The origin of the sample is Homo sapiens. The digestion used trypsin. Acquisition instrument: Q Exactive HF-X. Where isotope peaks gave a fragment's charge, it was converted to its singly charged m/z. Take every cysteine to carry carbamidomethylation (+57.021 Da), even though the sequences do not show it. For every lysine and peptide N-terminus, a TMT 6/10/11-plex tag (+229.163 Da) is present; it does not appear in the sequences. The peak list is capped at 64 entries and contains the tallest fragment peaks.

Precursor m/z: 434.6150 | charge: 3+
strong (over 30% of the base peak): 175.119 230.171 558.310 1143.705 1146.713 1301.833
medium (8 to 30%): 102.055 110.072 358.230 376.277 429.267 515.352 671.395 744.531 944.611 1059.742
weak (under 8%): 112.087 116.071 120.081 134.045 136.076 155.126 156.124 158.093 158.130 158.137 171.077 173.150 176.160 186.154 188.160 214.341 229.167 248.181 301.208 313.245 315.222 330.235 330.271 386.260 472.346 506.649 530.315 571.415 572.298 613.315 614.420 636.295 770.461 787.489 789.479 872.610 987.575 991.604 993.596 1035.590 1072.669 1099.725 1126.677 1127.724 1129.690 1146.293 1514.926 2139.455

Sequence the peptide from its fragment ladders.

The precursor m/z of 434.6150 at charge 3+ translates to a neutral mass of 1300.823 Da.

y series, C-terminal end first, starting from the mass of water plus a proton (19.018):
y1 175.119: +156.101 = R
y? 744.531: +569.412 = a stretch that the mass alone does not identify
y? 944.611: +200.080 = maybe A + E; order not shown
Gap between the last y ion and the whole peptide (MH+): 357.22 = Q with the terminal +229.16

From the N-terminus, the b series, with one proton (1.007) as its origin:
b1 358.230: +357.223 = Q with the terminal +229.16
b2 429.267: +71.037 = A
b3 558.310: +129.043 = E
b4 671.395: +113.085 = L/I
b5 770.461: +99.066 = V
b6 1127.724: +357.263 = K(+229.16)
From: last b ion; to: whole peptide (MH+ - H2O); difference: 156.10 = R

Peptide match QAEIVKR; calc. mass 1300.823 Da. The mass differences alone cannot distinguish L from I.

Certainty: secure, 99%
Fragment annotation: 102.055 = imm. E, 112.087 = imm. R-NH3, 158.093 = y1-NH3, 175.119 = y1, 230.171 = intact tag, 330.235 = a1, 358.230 = b1, 429.267 = b2, 515.352 = y2-NH3, 530.315 = a3, 558.310 = b3, 614.420 = y3-NH3, 671.395 = b4, 744.531 = y4, 770.461 = b5, 944.611 = y6, 1099.725 = a6, 1127.724 = b6, 1301.833 = prec